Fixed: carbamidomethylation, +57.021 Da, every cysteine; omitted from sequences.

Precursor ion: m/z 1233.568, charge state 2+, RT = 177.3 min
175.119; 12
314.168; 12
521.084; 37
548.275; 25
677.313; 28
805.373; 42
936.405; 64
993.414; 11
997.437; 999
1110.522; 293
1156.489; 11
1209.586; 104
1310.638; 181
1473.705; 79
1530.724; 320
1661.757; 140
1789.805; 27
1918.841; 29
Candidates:
1. ALEYAEQMGYTVIPSCSYVER - 0.99
Calculated mass: 2465.1243 Da | Bond coverage: 11 of 20 | Protein: N-acetyltransferase domain-containing protein (PP_2323, Q88KG7) | Protein's organism: Pseudomonas putida | Order taken from the database: A1-E3, Y4-A5, P14-E20
Fragment matches:
175.119; 12 (y(1))
314.168; 12 (b(3))
521.084; 37 (none)
548.275; 25 (b(5))
677.313; 28 (b(6))
805.373; 42 (b(7))
936.405; 64 (b(8))
993.414; 11 (none)
997.437; 999 (y(8))
1110.522; 293 (y(9))
1156.489; 11 (b(10))
1209.586; 104 (y(10))
1310.638; 181 (y(11))
1473.705; 79 (y(12))
1530.724; 320 (y(13))
1661.757; 140 (y(14))
1789.805; 27 (y(15))
1918.841; 29 (y(16))

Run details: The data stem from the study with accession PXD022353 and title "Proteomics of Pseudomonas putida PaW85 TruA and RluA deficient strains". The sample comes from Pseudomonas putida KT2440. Protease: trypsin. Measured on LTQ Orbitrap XL.